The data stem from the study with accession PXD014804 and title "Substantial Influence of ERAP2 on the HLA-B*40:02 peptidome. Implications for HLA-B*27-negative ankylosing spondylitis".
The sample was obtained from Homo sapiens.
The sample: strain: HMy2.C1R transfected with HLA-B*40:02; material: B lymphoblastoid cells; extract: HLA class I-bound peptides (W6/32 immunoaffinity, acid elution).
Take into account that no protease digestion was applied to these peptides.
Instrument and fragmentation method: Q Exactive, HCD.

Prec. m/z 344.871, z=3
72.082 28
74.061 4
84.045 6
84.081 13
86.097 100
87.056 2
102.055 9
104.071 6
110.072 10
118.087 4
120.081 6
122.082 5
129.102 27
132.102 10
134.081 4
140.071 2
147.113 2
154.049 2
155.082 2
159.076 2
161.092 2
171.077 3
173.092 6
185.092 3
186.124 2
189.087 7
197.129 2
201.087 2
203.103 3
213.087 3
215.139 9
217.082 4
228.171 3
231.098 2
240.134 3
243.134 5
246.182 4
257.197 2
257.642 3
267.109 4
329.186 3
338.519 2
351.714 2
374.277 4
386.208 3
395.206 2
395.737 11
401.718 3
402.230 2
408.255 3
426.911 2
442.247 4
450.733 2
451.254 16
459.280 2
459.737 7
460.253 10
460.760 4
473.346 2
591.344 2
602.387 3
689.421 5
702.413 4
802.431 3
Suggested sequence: IETSEVKKV
Match probability: 99%
Modified residues: none | Matched intensity: 60% | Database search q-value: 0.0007 | Protein: Nucleosome-remodeling factor subunit BPTF (BPTF, Q12830) | Location: 1662-1670
Peak labels: 72.082 is immonium V | 74.061 is immonium T | 84.045 is immonium E-H2O | 84.081 is immonium K-NH3 | 86.097 is immonium L/I | 102.055 is immonium E | 118.087 is y1 | 161.092 is internal TS-CO | 171.077 is internal TS-H2O | 189.087 is internal TS | 203.103 is internal ET-CO | 213.087 is internal ET-H2O | 215.139 is a2 | 217.082 is internal SE | 228.171 is y2-H2O | 231.098 is internal ET | 243.134 is b2 | 246.182 is y2 | 257.197 is internal KK | 374.277 is y3 | 395.737 is y7²⁺ | 451.254 is y8-H2O²⁺ | 473.346 is y4 | 602.387 is y5 | 689.421 is y6